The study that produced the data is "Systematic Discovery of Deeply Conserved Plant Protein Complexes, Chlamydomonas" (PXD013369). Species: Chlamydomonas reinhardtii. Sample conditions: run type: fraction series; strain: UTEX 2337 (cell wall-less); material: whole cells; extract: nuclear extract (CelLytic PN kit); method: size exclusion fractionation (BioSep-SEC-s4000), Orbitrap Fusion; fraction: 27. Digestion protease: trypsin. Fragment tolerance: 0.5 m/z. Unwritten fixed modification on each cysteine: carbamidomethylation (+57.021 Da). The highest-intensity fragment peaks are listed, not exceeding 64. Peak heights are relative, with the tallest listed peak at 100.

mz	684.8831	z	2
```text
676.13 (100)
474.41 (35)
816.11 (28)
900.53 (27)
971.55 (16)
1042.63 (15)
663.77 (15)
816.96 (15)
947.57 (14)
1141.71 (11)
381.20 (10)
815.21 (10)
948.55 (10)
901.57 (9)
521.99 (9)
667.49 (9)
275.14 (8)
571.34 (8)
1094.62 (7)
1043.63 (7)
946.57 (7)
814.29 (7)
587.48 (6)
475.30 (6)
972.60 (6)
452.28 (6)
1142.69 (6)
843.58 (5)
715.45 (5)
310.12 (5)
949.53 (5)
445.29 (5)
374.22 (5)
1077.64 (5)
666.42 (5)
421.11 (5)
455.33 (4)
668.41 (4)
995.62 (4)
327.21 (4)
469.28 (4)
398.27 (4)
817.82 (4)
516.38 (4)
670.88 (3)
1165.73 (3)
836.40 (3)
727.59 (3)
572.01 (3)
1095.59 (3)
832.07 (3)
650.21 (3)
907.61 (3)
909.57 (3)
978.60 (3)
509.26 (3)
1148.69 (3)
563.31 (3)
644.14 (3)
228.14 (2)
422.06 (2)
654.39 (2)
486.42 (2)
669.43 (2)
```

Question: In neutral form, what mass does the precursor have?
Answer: (m/z − 1.00728) × 2 = 1367.752 Da.

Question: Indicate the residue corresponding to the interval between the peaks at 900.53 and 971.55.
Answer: Peak-to-peak difference 71.02; matches alanine (A), residue mass 71.04.

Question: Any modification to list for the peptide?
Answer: None to report.

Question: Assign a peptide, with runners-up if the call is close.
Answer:
* QVVAAGQQAAAVAGK, probability 99%

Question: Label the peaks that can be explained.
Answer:
  228.14 b2
  275.14 y3
  310.12 b3-NH3
  327.21 b3
  374.22 y4
  381.20 b4-NH3
  398.27 b4
  445.29 y5
  452.28 b5-NH3
  469.28 b5
  486.42 y11++
  509.26 b6-NH3
  516.38 y6
  521.99 y12++
  571.34 y13++
  587.48 y7
  654.39 b7
  676.13 precursor-H2O++
  715.45 y8
  836.40 b9-NH3
  843.58 y9
  900.53 y10
  901.57 y10 isotope
  971.55 y11
  972.60 y11 isotope
  978.60 b11-NH3
  995.62 b11
  1042.63 y12
  1043.63 y12 isotope
  1077.64 b12-NH3
  1094.62 b12
  1095.59 b12 isotope
  1141.71 y13
  1142.69 y13 isotope
  1148.69 b13-NH3
  1165.73 b13

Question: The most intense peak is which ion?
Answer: The annotation at m/z 676.13 is precursor-H2O++, which stands for the whole peptide after loss of water.

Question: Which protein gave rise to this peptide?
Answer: Uncharacterized protein (CHLRE_12g540450v5, A8IYU7), residues 256 to 270.

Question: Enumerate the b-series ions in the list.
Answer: b2, b3, b4, b5, b7, b11, b12 and b13.

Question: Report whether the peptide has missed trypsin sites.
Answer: No.